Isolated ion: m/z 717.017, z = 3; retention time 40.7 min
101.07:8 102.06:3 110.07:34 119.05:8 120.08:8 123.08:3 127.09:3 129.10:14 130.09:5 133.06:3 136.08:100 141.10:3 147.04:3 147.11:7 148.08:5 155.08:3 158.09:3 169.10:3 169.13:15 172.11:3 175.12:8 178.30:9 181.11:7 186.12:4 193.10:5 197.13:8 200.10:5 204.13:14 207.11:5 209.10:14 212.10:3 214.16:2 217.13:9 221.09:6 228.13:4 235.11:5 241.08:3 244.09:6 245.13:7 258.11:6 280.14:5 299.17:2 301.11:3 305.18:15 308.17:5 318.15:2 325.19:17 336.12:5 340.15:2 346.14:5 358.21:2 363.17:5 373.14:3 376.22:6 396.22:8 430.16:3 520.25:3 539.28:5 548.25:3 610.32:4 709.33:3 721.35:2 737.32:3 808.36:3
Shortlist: {"YGDQEVAHAPFPVQAYATGK": "90%"}
Modifications: none; Elemental formula: C98H141N25O30; Theoretical neutral mass: 2148.0276 Da; Matched intensity: 84%; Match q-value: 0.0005; Protein match: Filamin-A (O3P69_013002, A0AAW0TTV3); Protein positions: 264-283; Protein's organism: Scylla paramamosain; Precursor neutral mass: 2148.029 Da; Residues the ladder does not order: Y1-G2, Q4-Q14
Annotated peaks: Imm-Q (101.07), Imm-E (102.06), Imm-H (110.07), Imm-F (120.08), y1-H2O (129.10), y1-NH3 (130.09), Imm-Y (136.08), int(AP-CO) (141.10), y1 (147.11), int(AP) (169.10), int(PV-CO) (169.13), int(QA-CO) (172.11), int(AH-CO) (181.11), y2-H2O (186.12), a2 (193.10), int(PV) (197.13), int(QA) (200.10), y2 (204.13), int(AY-CO) (207.11), int(AH) (209.10), int(PF-CO) (217.13), b2 (221.09), int(VQ) (228.13), int(AY) (235.11), int(DQ) (244.09), int(PF) (245.13), int(QE) (258.11), int(AHA) (280.14), int(VQA) (299.17), int(GDQ) (301.11), y3 (305.18), int(VAH) (308.17), int(PVQ) (325.19), b3 (336.12), y4-H2O (358.21), int(QAY) (363.17), int(DQE) (373.14), y4 (376.22), int(PVQA) (396.22), int(GDQE) (430.16), y5 (539.28), y6 (610.32), y7-NH3 (721.35)

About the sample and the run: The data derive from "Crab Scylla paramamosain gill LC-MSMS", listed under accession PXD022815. The biological source of the sample is Scylla paramamosain. Peptides were generated by digestion with trypsin. Run on Orbitrap Fusion Lumos, fragmented with HCD.